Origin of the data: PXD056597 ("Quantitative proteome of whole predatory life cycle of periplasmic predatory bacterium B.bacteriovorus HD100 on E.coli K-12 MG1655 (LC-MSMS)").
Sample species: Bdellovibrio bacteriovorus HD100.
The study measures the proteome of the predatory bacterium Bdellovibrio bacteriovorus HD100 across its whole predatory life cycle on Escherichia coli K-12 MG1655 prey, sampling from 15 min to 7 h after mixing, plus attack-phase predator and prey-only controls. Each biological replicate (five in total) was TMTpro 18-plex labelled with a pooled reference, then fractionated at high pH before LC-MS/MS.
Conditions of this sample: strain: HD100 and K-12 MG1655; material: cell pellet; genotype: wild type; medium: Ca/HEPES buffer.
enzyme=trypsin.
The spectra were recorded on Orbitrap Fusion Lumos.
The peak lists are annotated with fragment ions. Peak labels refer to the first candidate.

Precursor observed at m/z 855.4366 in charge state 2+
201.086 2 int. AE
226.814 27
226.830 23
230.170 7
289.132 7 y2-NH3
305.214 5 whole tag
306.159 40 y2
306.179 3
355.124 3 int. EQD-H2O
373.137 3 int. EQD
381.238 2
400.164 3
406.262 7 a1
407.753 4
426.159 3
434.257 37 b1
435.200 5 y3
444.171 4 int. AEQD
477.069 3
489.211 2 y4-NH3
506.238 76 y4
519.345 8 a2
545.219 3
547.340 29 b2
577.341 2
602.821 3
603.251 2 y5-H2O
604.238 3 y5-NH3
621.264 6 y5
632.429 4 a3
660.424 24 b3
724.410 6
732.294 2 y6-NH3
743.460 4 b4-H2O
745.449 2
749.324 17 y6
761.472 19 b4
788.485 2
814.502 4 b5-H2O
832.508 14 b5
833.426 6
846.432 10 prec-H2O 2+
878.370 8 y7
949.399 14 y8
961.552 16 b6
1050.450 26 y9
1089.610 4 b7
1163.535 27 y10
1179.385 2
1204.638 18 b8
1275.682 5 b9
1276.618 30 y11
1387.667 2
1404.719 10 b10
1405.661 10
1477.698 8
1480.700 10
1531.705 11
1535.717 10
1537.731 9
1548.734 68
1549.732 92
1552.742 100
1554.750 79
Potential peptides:
1. (tmtpro)-ELLTAEQDAEMR [firm, 99%]
PTMs: a TMTpro tag on the N-terminus
Error: -2.3 ppm
Share of listed intensity explained: 50%
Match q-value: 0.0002
Protein's organism: Bdellovibrio bacteriovorus
Residues the ladder does not order: M11-R12